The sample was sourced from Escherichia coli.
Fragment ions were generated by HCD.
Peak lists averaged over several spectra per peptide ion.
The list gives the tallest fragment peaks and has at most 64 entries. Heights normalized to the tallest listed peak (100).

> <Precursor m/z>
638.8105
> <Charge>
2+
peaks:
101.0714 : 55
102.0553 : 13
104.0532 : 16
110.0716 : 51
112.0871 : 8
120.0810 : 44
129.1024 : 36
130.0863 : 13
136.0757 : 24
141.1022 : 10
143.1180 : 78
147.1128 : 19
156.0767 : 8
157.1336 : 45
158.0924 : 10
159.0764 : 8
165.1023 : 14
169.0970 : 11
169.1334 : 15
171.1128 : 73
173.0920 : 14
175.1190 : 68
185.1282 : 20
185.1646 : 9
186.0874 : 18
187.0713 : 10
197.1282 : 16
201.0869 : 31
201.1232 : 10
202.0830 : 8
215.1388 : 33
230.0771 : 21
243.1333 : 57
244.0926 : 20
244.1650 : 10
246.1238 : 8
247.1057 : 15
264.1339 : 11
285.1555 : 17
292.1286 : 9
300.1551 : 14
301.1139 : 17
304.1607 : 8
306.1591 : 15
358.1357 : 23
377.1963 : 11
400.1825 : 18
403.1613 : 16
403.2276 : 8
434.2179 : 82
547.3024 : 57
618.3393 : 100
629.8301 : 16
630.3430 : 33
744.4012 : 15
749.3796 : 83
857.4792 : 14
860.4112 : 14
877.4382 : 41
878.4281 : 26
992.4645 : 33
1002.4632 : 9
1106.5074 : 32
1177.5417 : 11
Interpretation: VANDQMALGAMR - 0.99
Modified residues: none | Chemical formula: C51H89N17O17S2 | Theoretical neutral mass: 1275.6064 Da
Ions assigned: imm(Q) (101.07); imm(M) (104.05); imm(R-NH3) (112.09); a2+ (143.12); AL-CO internal (157.13); y1-NH3+ (158.09); b2+ (171.11); y1+ (175.12); AL internal (185.13); AN internal (186.09); ND-CO internal (202.08); ND internal (230.08); DQ internal (244.09); b3+ (285.16); AND internal (301.11); y2+ (306.16); NDQ internal (358.14); y3+ (377.20); b4+ (400.18); y4+ (434.22); y5+ (547.30); y6+ (618.34); y7+ (749.38); y8-NH3+ (860.41); y8+ (877.44); y8+ isotope (878.43); y9+ (992.46); y10+ (1106.51); y11+ (1177.54)